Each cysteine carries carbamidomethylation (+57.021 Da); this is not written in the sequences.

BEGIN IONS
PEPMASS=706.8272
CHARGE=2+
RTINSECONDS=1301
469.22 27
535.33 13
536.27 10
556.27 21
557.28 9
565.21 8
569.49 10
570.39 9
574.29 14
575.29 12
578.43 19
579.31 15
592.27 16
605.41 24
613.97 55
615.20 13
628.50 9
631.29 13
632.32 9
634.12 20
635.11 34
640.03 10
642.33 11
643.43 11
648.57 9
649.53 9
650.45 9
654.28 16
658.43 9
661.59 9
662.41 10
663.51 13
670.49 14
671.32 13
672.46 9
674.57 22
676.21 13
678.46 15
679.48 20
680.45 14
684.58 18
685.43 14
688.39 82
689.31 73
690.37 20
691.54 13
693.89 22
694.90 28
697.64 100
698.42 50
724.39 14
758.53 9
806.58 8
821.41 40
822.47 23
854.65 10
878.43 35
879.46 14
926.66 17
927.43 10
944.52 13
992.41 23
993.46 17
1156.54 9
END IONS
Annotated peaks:
* 469.22 = y4
* 556.27 = y5 +S
* 724.39 = y7 +PA
* 821.41 = y8 +P
* 878.43 = y9 +G
* 992.41 = y10 +N
* 578.43 = y11^2+ +Y
* 613.97 = y12^2+ +A
* 663.51 = y13^2+ +V
* 535.33 = b5
* 592.27 = b6 +G
* 944.52 = b10
* 574.29 = b6-18
* 697.64 = parent-18^2+
* 557.28 = y5 M+1
* 822.47 = y8 M+1
* 879.46 = y9 M+1
* 993.46 = y10 M+1
Candidates: {"SVAYNGPPASPSHE": "confident"}
PTMs: none
Formula: C61H89N17O22
Calculated mass: 1411.6368 Da
Intensity explained: 37%
Observed mass: 1411.640 Da
Termini: one end was not made by the enzyme

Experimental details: Experimental condition: run type: standard; material: synthetic tryptic peptide pool. MS2 spectra: CID, acquired on Orbitrap Fusion ETD. Fragment m/z values are accurate only to about 0.5. Sample: chemically synthesised peptides.